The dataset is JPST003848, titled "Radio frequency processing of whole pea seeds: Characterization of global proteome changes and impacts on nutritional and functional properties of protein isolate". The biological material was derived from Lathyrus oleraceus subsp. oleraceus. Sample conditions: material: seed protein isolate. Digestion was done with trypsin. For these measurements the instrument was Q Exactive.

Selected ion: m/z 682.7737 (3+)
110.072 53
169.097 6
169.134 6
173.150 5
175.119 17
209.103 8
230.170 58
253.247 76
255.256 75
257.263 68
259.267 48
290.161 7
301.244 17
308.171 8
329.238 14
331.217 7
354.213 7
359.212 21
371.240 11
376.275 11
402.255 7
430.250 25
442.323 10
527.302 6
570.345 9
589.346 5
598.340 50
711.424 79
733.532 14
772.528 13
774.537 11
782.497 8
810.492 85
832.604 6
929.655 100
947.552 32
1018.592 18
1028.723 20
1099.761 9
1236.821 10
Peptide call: (tmt)-EAPAIVHAVPVK(tmt)K(tmt) (almost certain, 99%)
Modifications: a TMT 6/10/11-plex tag on the N-terminus, a TMT 6/10/11-plex tag on K12 and a TMT 6/10/11-plex tag on K13
Elemental formula: C87[13C]12H167N20[15N]3O22
Theoretical neutral mass: 2045.2970 Da
Mass error: +1.1 ppm
Explained intensity: 63%
Cleavages seen: 12 of 12
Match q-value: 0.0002
From protein: Cupin type-1 domain-containing protein (KIW84_024656, A0A9D5BCZ9)
Species: Pisum sativum
Precursor neutral mass: 2045.299 Da
Explained peaks: 110.072 -> Imm-H; 169.097 -> internal AP; 209.103 -> internal HA; 230.170 -> cleaved tag; 308.171 -> internal VHA; 331.217 -> a1; 359.212 -> b1; 376.275 -> y1; 402.255 -> a2; 430.250 -> b2; 527.302 -> b3; 570.345 -> a4; 589.346 -> internal PAIVHA; 598.340 -> b4; 711.424 -> b5; 733.532 -> y2; 782.497 -> a6; 810.492 -> b6; 832.604 -> y3; 929.655 -> y4; 947.552 -> b7; 1018.592 -> b8; 1028.723 -> y5; 1099.761 -> y6; 1236.821 -> y7